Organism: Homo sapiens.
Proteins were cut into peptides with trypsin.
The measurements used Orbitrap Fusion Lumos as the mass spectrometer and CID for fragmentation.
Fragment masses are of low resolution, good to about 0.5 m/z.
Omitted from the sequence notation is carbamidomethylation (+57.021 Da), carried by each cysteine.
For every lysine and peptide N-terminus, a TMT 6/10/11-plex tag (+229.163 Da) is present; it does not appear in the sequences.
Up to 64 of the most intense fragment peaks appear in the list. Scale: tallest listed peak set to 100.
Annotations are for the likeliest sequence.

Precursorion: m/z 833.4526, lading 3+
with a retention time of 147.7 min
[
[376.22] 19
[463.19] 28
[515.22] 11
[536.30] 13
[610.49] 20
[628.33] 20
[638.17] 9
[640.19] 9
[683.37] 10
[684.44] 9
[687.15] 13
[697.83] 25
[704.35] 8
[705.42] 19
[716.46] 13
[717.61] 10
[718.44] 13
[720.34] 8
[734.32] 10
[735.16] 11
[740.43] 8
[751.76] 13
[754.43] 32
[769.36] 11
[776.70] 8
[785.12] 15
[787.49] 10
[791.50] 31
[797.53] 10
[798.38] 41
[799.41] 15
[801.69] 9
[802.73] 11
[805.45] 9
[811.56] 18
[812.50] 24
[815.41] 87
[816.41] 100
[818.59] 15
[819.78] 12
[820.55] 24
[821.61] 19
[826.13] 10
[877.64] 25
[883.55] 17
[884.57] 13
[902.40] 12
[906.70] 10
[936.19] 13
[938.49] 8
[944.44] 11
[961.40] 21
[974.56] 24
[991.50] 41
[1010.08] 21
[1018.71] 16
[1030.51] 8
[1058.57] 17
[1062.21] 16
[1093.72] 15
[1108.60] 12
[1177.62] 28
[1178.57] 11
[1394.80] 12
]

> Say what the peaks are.
376.22 [y1], 463.19 [y2], 515.22 [b2], 610.49 [y9++ or y3], 628.33 [b3], 640.19 [b10++], 697.83 [b11++], 705.42 [y4-H2O], 754.43 [b12++], 769.36 [y13++], 791.50 [b4], 811.56 [b13++], 820.55 [y5], 826.13 [y14++], 877.64 [y6], 936.19 [y16++ or b16-H2O++], 961.40 [b6], 974.56 [y7-NH3], 991.50 [y7], 1018.71 [b17++], 1062.21 [b18++], 1108.60 [b7], 1394.80 [b11]

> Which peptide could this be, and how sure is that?
1) WVLYGLM[Oxidation]GGGDINGPLFSK | 99%

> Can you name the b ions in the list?
b2, b3, b4, b6, b7, b10, b11, b12, b13, b17 and b18.

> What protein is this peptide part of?
Quinone oxidoreductase PIG3 (TP53I3, Q53FA7), residues 235 to 253.

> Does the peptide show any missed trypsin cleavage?
The peptide contains none.